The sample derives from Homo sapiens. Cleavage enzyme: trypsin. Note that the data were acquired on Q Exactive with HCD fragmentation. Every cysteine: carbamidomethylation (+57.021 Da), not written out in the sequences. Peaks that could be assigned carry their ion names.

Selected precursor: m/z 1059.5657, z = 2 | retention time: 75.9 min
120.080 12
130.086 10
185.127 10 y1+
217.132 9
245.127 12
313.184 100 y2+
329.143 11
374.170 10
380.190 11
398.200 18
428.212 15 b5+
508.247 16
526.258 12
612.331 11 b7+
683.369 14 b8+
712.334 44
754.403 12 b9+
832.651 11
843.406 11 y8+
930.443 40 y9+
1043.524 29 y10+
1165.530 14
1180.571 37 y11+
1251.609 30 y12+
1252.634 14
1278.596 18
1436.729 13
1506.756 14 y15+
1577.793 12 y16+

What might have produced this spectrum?
GAVEALAAALAHISGATSVDQR(+10.01)
Est. probability: 99%

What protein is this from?
Nucleolar RNA helicase 2 (DDX21, Q9NR30), residues 606 to 627.

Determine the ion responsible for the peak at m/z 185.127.
m/z: 185.127 | Ion: y1+ | Description: the last residue (R), charge 1+

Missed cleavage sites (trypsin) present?
There are none.

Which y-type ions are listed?
y1, y2, y8, y9, y10, y11, y12, y15 and y16.